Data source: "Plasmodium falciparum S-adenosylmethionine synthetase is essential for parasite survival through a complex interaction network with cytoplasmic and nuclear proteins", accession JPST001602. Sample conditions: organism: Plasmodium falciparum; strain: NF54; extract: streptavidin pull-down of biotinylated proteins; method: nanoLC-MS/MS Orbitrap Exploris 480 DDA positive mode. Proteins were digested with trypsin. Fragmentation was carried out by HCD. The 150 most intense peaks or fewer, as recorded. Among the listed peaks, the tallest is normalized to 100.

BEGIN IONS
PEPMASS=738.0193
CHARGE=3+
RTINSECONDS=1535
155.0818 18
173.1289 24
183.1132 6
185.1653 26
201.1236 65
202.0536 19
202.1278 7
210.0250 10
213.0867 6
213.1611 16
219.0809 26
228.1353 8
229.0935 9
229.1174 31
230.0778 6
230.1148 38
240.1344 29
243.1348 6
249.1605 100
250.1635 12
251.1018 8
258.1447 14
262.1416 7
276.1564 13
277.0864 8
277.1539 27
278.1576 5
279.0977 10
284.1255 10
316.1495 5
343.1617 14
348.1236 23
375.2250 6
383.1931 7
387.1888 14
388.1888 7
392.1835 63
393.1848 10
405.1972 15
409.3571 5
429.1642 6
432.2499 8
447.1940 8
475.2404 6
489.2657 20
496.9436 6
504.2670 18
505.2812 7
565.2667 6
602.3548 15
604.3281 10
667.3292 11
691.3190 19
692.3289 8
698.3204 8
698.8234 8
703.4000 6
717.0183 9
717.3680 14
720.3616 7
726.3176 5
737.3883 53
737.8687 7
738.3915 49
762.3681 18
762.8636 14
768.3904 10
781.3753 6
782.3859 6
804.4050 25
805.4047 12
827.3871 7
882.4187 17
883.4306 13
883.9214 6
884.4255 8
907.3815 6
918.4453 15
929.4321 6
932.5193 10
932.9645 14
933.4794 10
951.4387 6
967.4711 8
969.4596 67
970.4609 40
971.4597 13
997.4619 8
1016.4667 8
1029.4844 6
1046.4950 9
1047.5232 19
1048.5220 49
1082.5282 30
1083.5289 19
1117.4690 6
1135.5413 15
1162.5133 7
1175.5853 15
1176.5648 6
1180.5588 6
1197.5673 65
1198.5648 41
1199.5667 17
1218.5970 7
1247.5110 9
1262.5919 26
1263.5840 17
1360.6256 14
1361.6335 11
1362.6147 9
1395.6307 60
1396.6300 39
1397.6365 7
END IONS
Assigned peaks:
262.1416	y2
375.2250	y3
432.2499	y4
489.2657	y5
602.3548	y6
717.3680	y7
804.4050	y8
967.4711	y9
1395.6307	y13
698.3204	y13(2+)
762.3681	y14(2+)
932.9645	y17(2+)
219.0809	b2
348.1236	b3
447.1940	b4
475.2404	y9-H2O(2+)
155.0818	b2-CH4SO
284.1255	b3-CH4SO
383.1931	b4-CH4SO
698.8234	y13(2+) iso1
762.8636	y14(2+) iso1
805.4047	y8 iso1
1396.6300	y13 iso1
1397.6365	y13 iso2
Candidates:
1) AM(+15.99)EVIEKPSEDYSDIGGLDK | 99%
Modified residues: oxidation on M2 | Chemical formula: C94H150N22O37S | Precursor mass error: +4.9 ppm | Share of listed intensity explained: 20% | Cleavages seen: 13 of 19 | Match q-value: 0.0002 | Precursor neutral mass: 2211.036 Da